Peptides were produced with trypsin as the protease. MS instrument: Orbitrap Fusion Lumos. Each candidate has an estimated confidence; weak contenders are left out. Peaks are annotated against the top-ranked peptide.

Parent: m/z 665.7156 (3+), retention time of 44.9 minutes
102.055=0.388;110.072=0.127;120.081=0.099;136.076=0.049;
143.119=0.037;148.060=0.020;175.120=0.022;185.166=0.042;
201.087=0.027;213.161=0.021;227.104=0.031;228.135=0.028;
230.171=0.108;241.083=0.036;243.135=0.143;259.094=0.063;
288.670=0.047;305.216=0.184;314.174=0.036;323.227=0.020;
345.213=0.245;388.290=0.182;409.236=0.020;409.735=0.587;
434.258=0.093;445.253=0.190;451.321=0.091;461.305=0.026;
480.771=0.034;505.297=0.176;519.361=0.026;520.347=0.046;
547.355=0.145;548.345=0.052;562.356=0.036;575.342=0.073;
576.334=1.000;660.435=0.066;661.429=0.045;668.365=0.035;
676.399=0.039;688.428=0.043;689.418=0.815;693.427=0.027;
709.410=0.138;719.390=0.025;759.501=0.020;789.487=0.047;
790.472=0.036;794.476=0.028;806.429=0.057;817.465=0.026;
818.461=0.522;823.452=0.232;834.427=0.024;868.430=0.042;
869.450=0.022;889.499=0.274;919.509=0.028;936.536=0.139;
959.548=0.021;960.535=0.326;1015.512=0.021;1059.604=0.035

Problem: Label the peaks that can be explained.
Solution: 148.060 [y1 +E], 709.410 [y3 +K[TMTpro]E], 823.452 [y4 +N], 936.536 [y5 +L], 434.258 [b1 +[TMTpro]-E], 505.297 [b2 +A], 576.334 [b3 +A], 689.418 [b4 +L], 818.461 [b5 +E], 889.499 [b6 +A], 960.535 [b7 +A], 1059.604 [b8 +V], 259.094 [y2-H2O], 806.429 [y4-NH3], 919.509 [y5-NH3], 185.166 [int(VL-CO)], 201.087 [int(EA)], 213.161 [int(VL)], 228.135 [int(LN)], 243.135 [int(LE)], 314.174 [int(ALE)], 519.361 [int(NK[TMTpro]-CO)], 547.355 [int(NK[TMTpro])], 562.356 [int(K[TMTpro]E)], 660.435 [int(LNK[TMTpro])], 676.399 [int(NK[TMTpro]E)], 789.487 [int(LNK[TMTpro]E)], 102.055 [imm. E], 305.216 [tag ion]

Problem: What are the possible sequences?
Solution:
- [TMTpro]-EAALEAAVLNK[TMTpro]EE: 99%

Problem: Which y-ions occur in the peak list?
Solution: y1, y3, y4 and y5.